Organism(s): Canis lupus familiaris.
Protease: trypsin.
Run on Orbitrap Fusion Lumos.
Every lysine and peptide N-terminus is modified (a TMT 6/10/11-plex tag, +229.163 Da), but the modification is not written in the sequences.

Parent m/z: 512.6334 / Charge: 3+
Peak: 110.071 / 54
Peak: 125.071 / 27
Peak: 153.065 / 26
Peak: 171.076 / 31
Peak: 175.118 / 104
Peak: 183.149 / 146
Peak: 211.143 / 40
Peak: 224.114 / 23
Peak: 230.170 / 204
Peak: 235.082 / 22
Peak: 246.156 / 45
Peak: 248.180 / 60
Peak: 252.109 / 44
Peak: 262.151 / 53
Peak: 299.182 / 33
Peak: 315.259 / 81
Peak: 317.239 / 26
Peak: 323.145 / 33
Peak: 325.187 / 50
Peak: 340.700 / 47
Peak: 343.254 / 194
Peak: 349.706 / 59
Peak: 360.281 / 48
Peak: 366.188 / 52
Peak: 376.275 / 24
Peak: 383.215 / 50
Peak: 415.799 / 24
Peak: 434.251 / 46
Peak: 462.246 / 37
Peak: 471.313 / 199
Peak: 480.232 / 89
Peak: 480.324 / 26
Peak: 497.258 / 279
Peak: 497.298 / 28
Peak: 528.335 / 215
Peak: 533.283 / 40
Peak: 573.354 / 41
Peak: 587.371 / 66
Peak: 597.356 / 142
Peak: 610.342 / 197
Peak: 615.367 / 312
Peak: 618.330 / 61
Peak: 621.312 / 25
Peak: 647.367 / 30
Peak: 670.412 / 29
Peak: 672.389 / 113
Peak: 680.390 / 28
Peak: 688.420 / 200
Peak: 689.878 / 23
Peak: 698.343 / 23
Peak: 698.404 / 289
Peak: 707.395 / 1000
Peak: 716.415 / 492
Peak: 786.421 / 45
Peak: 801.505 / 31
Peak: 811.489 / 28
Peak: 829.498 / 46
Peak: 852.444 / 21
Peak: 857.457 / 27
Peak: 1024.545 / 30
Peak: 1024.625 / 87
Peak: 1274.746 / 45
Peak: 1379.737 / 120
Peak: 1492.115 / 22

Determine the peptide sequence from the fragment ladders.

The precursor appears at m/z 512.6334 with charge 3+; its neutral mass is 1534.878 Da.

With water plus a proton (19.018) as the starting point, the y ladder from the C-terminus reads:
y1 175.118: +156.100 = R
y2 246.156: +71.038 = A
y3 383.215: +137.059 = H
y4 497.258: +114.043 = N
y5 610.342: +113.084 = L/I
y6 707.395: +97.053 = P
Subtract the last y ion from the whole peptide (MH+): 828.49 = a stretch that the mass alone does not identify

b ions in order from the N-terminus, measured from a proton (1.007):
b1 343.254: +342.247 = L/I with the terminal +229.16
b2 471.313: +128.059 = Q
b3 528.335: +57.022 = G
b4 615.367: +87.032 = S
b5 716.415: +101.048 = T
b6 829.498: +113.083 = L/I

The peptide matched here is IQGSTIPINHAR; its mass is calculated as 1534.878 Da. These steps cannot tell L from I.

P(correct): 99%
Assignments: 707.395 y6, 716.415 b5, 615.367 b4, 698.404 b5-H2O, 497.258 y4, 528.335 b3, 230.170 cleaved tag, 688.420 a5, 471.313 b2, 610.342 y5, 343.254 b1, 183.149 IP-CO internal, 597.356 b4-H2O, 672.389 b11-H2O^2+, 175.118 y1, 480.232 y4-NH3, 315.259 a1, 587.371 a4, 110.071 immonium H, 366.188 y3-NH3, 325.187 PIN internal, 383.215 y3, 829.498 b6, 246.156 y2, 252.109 NH internal, 211.143 IP internal, 533.283 PINHA internal, 462.246 PINH internal, 323.145 NHA internal, 801.505 a6, 811.489 b6-H2O, 224.114 NH-CO internal